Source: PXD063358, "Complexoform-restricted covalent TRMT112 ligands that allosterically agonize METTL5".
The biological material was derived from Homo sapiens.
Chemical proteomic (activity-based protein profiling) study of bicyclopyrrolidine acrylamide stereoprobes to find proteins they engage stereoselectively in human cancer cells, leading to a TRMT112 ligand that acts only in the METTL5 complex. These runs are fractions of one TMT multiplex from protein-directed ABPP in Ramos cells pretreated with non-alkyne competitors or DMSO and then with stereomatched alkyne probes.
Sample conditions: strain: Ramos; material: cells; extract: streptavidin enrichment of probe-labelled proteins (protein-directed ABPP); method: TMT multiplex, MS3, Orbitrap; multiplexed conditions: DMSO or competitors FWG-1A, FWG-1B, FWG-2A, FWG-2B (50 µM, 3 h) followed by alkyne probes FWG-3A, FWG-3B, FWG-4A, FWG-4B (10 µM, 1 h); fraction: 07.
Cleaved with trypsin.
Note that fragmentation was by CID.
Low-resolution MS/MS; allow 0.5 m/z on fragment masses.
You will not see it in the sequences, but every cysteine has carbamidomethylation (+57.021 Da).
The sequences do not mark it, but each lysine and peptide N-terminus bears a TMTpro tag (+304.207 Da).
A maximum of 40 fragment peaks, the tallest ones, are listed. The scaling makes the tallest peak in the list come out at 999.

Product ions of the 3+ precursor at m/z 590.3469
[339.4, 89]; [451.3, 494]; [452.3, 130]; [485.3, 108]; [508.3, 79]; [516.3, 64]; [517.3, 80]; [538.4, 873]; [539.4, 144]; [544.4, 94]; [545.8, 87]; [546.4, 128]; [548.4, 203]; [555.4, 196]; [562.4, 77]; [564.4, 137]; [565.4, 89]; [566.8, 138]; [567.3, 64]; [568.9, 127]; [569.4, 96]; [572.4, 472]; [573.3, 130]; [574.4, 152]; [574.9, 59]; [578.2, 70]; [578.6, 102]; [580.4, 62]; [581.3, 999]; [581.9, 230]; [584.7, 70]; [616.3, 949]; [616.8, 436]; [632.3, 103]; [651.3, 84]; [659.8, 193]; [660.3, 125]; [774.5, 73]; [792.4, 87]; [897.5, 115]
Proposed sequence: VSLGLDENVSK - strong
Mods: only the fixed ones | Chemical formula: C65[13C]14H135N15[15N]4O25 | Precursor mass error: -2.2 ppm | Intensity explained: 38% | Bonds covered: 4 of 10 | Organism: Homo sapiens | Observed mass: 1768.019 Da
Ion assignments:
[339.4, 89] ?; [451.3, 494] y1+; [452.3, 130] y1+ M+1; [485.3, 108] ?; [508.3, 79] ?; [516.3, 64] ?; [517.3, 80] ?; [538.4, 873] y2+; [539.4, 144] y2+ M+1; [544.4, 94] ?; [545.8, 87] ?; [546.4, 128] ?; [548.4, 203] ?; [555.4, 196] ?; [562.4, 77] ?; [564.4, 137] ?; [565.4, 89] ?; [566.8, 138] b8++; [567.3, 64] ?; [568.9, 127] ?; [569.4, 96] ?; [572.4, 472] ?; [573.3, 130] ?; [574.4, 152] ?; [574.9, 59] ?; [578.2, 70] ?; [578.6, 102] ?; [580.4, 62] ?; [581.3, 999] ?; [581.9, 230] ?; [584.7, 70] p-H2O+++; [616.3, 949] b9++; [616.8, 436] ?; [632.3, 103] ?; [651.3, 84] ?; [659.8, 193] b10++; [660.3, 125] ?; [774.5, 73] b5+; [792.4, 87] ?; [897.5, 115] ?